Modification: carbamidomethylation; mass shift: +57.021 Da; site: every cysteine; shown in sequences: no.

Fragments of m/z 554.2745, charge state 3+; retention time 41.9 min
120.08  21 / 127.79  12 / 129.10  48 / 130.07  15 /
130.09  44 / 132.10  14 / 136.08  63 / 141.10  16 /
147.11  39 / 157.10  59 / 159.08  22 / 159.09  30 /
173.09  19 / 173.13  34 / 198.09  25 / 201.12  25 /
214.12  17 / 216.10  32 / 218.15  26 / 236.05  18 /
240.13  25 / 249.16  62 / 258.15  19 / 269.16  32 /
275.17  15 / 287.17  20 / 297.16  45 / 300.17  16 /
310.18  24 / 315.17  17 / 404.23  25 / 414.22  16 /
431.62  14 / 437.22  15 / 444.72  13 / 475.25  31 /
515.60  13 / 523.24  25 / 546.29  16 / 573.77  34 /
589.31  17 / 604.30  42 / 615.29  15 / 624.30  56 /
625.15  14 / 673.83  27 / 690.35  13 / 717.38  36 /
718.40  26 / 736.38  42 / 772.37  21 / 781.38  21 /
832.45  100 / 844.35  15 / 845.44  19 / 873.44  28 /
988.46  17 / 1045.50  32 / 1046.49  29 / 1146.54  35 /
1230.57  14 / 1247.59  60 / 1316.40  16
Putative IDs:
- VGGTVTTGN(deam)HFNAWAK, 98%
PTMs: deamidation on N9
Formula: C74H109N21O23
Calculated monoisotopic mass: 1659.8005 Da
Explained intensity: 57%
Bonds covered: 14 of 15
Organism: Aspergillus oryzae
Measured neutral mass: 1659.802 Da
Residues whose order the peaks leave open: N12-A13
Matched peaks:
  120.08 imm F
  129.10 a2
  130.09 y1-NH3
  147.11 y1
  157.10 b2
  159.08 int. GT
  159.09 imm W
  198.09 int. GGT-H2O
  201.12 y2-NH3
  214.12 b3
  216.10 int. GGT
  218.15 y2
  240.13 int. GTV-H2O
  258.15 int. GTV
  287.17 a4
  297.16 b4-H2O
  315.17 b4
  404.23 y3
  437.22 y7++
  523.24 y9++
  573.77 y10++
  589.31 y5
  615.29 y11-H2O++
  624.30 y11++
  673.83 y12++
  736.38 y6
  772.37 y15-H2O++
  781.38 y15++
  873.44 y7
  988.46 y8
  1045.50 y9
  1146.54 y10
  1230.57 y11-NH3
  1247.59 y11

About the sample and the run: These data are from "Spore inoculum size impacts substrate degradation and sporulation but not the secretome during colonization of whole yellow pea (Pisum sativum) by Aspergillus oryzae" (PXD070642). The study's record names Lathyrus oleraceus and Aspergillus oryzae RIB40. Conditions of this sample: material: aqueous extract of colonized pea; time: 7 days; medium: whole yellow pea (solid-state fermentation). Peptides were generated by digestion with trypsin. Acquired on Orbitrap Exploris 480.